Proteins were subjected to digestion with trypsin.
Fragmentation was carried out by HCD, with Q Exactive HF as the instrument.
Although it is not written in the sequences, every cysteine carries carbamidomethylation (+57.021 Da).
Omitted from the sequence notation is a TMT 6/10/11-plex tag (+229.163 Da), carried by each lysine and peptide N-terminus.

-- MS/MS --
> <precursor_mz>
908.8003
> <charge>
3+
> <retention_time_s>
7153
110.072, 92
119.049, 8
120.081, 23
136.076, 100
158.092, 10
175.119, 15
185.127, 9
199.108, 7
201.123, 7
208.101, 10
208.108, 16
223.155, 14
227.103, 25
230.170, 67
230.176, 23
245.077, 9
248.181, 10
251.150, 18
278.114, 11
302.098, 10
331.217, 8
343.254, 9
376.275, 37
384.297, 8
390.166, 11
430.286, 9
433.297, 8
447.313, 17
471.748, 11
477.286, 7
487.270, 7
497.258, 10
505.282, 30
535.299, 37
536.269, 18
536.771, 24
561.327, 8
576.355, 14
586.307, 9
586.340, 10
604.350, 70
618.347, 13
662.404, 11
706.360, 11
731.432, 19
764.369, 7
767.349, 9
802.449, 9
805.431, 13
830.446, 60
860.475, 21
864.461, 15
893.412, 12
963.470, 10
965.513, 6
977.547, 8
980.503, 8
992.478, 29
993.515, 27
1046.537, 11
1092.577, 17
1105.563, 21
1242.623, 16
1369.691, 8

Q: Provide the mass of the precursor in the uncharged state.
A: Take the m/z, subtract 1.00728, multiply what remains by 3, and you get 2723.379 Da.

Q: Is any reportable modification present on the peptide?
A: No, nothing to report.

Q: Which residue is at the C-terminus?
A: R, arginine.

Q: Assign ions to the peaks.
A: {"175.119": "y1", "535.299": "y5", "764.369": "y7", "893.412": "y8", "992.478": "y9", "1105.563": "y10", "1242.623": "y11", "331.217": "b1", "505.282": "b3", "604.350": "b4", "830.446": "b6", "993.515": "b7", "1092.577": "b8", "1369.691": "b10", "158.092": "y1-NH3", "487.270": "b3-H2O", "586.340": "b4-H2O", "477.286": "a3", "576.355": "a4", "802.449": "a6", "965.513": "a7", "199.108": "internal PE-CO", "223.155": "internal LH-CO", "227.103": "internal PE", "251.150": "internal LH", "278.114": "internal YN", "390.166": "internal PEY", "110.072": "imm H", "120.081": "imm F", "136.076": "imm Y", "230.170": "cleaved tag"}

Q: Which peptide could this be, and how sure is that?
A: TSSVPEYVYNLHLVENDFVGGR (prob. 99%)

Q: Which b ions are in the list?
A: b1, b3, b4, b6, b7, b8 and b10.